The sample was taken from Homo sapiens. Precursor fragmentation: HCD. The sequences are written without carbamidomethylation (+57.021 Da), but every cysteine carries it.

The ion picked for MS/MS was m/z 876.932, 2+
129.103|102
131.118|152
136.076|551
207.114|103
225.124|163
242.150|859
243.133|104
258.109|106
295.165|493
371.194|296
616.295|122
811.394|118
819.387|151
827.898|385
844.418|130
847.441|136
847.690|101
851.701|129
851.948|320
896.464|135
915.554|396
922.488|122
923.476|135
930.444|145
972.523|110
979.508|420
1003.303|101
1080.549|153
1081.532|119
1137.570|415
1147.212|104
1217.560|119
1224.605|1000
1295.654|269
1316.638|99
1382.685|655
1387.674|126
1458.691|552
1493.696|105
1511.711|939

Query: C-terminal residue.
Leucine or isoleucine (L/I).

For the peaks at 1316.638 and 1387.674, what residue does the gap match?
The gap equals 71.036 and corresponds to alanine (A), which has a residue mass of 71.037.

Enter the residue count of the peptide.
Its length is 17 residues.

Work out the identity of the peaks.
y2 +YI 295.165
y8 922.488
y9 +G 979.508
y10 +T 1080.549
y11 +G 1137.570
y12 +S 1224.605
y13 +A 1295.654
y14 +S 1382.685
y15 +E 1511.711
b2 +LQ 242.150
b3 +E 371.194
b6 +SAS 616.295
b13 1316.638
b14 +A 1387.674
b15 +A 1458.691
b16++ +Y 811.394
y15-H2O 1493.696
b2-NH3 225.124
QE internal 258.109
imm Y 136.076

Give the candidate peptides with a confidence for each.
#1 LQESASGTGPRMTAAYI	99%

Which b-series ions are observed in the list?
b2, b3, b6, b13, b14, b15 and b16.

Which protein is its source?
Lymphoid enhancer-binding factor 1 (LEF1, Q9UJU2), residues 383 to 399.

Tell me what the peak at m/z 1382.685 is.
At m/z 1382.685: y14, corresponding to the last 14 residues (SASGTGPRMTAAYI), charge 1+.

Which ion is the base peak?
Identity of m/z 1224.605: y12 - the last 12 residues (SGTGPRMTAAYI), charge 1+.